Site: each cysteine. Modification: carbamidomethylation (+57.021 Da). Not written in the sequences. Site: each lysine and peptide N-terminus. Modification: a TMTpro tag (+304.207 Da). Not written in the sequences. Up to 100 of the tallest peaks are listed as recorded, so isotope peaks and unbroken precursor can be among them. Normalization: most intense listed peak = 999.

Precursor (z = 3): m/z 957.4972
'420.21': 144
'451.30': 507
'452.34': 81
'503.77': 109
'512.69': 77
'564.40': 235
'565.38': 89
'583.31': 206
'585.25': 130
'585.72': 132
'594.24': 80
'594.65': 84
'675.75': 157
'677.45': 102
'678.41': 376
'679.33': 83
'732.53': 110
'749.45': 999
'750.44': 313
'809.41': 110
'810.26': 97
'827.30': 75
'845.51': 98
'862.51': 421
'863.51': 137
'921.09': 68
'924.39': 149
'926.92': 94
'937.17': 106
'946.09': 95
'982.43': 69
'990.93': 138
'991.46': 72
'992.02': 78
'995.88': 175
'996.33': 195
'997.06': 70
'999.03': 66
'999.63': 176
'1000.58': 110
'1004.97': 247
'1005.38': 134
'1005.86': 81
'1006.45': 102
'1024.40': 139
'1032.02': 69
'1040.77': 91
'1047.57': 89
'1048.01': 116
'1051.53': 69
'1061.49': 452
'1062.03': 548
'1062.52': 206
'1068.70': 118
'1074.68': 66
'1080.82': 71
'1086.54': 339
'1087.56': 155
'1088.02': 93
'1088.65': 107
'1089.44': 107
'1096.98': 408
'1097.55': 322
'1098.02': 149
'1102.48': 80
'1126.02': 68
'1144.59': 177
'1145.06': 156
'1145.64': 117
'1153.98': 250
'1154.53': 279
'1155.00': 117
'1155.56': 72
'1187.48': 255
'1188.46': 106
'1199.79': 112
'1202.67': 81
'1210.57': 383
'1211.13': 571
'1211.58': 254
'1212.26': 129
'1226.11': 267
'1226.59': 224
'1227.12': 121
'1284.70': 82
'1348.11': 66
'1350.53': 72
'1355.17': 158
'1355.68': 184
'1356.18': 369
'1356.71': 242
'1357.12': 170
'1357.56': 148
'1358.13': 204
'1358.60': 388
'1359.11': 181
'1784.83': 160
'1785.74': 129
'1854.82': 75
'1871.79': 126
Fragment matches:
* 420.21 = b1
* 451.30 = y1
* 452.34 = y1 isotope
* 512.69 = b6 2+
* 564.40 = y2
* 565.38 = y2 isotope
* 583.31 = b2
* 678.41 = y3
* 679.33 = y3 isotope
* 749.45 = y4
* 750.44 = y4 isotope
* 809.41 = b4
* 827.30 = b11-H2O 2+
* 845.51 = y5-NH3
* 862.51 = y5
* 863.51 = y5 isotope
* 999.63 = y6
* 1000.58 = y6 isotope
* 1004.97 = b14 2+
* 1024.40 = b6
* 1032.02 = y15 2+
* 1061.49 = b15 2+
* 1086.54 = y7
* 1087.56 = y7 isotope
* 1096.98 = b16 2+
* 1144.59 = y17 2+
* 1154.53 = b17 2+
* 1187.48 = b7
* 1188.46 = b7 isotope
* 1199.79 = y8
* 1210.57 = b18 2+
* 1226.11 = y18 2+
* 1350.53 = b8
* 1784.83 = b12
* 1785.74 = b12 isotope
* 1854.82 = b13-NH3
* 1871.79 = b13
Candidates, best first:
- DYPENTYYSSFISHLANIK	0.99
PTMs: only the fixed ones
Elemental formula: C120[13C]14H198N26[15N]4O39
Calculated mass: 2869.4784 Da
Bond coverage: 14 of 18
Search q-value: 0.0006
Neutral mass: 2869.470 Da

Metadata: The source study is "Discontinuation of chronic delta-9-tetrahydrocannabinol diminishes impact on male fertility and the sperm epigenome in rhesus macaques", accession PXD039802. The sample was prepared from Macaca mulatta. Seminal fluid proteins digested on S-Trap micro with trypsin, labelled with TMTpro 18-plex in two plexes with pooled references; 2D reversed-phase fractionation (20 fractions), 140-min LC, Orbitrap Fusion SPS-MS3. The sample: run type: fraction series; material: seminal fluid; mixed conditions: pre-THC, moderate THC, heavy THC and post-discontinuation samples plus pooled reference. The digesting enzyme was trypsin. The mass spectrometer used for acquisition was Orbitrap Fusion. Fragment m/z values are accurate only to about 0.5.